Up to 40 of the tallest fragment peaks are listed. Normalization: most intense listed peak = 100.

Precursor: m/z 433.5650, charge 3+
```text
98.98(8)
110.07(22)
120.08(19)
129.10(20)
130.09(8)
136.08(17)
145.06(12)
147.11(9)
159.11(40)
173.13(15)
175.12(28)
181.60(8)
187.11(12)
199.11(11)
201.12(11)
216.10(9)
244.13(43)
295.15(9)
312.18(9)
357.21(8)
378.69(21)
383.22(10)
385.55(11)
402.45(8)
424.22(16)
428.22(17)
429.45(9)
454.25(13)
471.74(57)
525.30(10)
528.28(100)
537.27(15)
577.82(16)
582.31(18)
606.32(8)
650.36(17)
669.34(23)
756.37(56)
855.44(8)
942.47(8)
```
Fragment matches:
m/z 175.12: y1
m/z 312.18: y2
m/z 383.22: y3
m/z 454.25: y4
m/z 582.31: y6
m/z 669.34: y7
m/z 756.37: y8
m/z 378.69: y8++
m/z 855.44: y9
m/z 428.22: y9++
m/z 942.47: y10
m/z 471.74: y10++
m/z 528.28: y11++
m/z 577.82: y12++
m/z 385.55: y12+++
m/z 606.32: y13++
m/z 145.06: b2
m/z 244.13: b3
m/z 357.21: b4
m/z 295.15: y2-NH3
m/z 159.11: internal SV-CO
m/z 173.13: internal LS-CO
m/z 187.11: internal SV
m/z 201.12: internal LS
m/z 216.10: internal SGA
m/z 110.07: H immonium
ID: SGVLSVSSGAAAHR
Est. probability: 0.99
Mods: none | Elemental formula: C53H91N19O19 | Calculated mass: 1297.6739 Da | Precursor error: -0.5 ppm | Share of listed intensity explained: 77% | Bond coverage: 12 of 13 | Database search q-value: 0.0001 | Neutral mass: 1297.673 Da

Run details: Organism of origin: Homo sapiens. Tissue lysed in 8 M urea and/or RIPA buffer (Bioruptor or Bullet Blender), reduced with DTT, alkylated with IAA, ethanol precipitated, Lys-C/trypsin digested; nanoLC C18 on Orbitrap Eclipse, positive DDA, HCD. Recorded for this sample: material: sural nerve tissue, fresh frozen; extract: RIPA buffer, Bullet Blender. Cleavage enzyme: trypsin. Fragmentation by HCD; spectra measured on Orbitrap Eclipse.